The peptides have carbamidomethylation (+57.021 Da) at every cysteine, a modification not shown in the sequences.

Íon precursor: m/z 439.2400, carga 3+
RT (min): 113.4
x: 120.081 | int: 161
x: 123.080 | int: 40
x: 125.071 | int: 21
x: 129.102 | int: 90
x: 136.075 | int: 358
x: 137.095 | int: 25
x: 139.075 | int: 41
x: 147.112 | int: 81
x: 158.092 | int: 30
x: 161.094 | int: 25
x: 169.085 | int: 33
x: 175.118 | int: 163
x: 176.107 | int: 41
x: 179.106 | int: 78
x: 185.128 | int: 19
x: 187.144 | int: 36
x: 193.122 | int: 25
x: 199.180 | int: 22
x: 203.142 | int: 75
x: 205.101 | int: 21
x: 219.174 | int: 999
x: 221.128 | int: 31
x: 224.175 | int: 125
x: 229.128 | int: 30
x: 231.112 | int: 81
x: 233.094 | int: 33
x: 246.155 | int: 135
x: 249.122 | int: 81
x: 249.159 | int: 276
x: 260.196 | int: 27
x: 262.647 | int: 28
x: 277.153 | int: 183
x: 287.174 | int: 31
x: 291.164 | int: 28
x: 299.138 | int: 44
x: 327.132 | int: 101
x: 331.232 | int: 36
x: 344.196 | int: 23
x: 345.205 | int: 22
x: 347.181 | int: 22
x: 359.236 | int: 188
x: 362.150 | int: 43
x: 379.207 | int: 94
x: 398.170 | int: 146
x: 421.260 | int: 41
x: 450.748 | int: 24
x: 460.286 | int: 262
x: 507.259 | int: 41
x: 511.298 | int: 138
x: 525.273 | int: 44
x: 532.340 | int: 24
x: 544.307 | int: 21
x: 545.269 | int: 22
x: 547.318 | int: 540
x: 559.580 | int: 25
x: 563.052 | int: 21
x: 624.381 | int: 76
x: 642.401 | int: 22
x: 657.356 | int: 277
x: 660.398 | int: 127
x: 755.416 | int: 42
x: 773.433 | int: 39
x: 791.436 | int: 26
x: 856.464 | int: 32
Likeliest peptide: YIFTMLSTLAR (confidence 0.99)
Modifications: none; Chemical formula: C61H98N14O16S; Calculated mass: 1314.7006 Da; Mass error: -1.8 ppm; Matched intensity: 48%; Bond coverage: 8 of 10; Protein's organism: Homo sapiens; Stretches of unproven order: Y1-I2, F3-T4
Assignments:
  120.081 Imm-F
  136.075 Imm-Y
  158.092 y1-NH3
  175.118 y1
  185.128 int(LA)
  205.101 int(TM-CO)
  221.128 int(FT-CO)
  229.128 y2-NH3
  231.112 int(FT-H2O)
  233.094 int(TM)
  246.155 y2
  249.122 int(FT)
  249.159 a2
  277.153 b2
  359.236 y3
  460.286 y4
  507.259 b4-H2O
  525.273 b4
  547.318 y5
  660.398 y6
  773.433 y7-H2O
  791.436 y7

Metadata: Sample source (organism): Homo sapiens. Sample details: run type: fraction series; strain: HEK293; material: cells; dose: 1 mg peptide; fraction: 06. The peptides result from digestion with trypsin. Tandem mass spectra were obtained by HCD.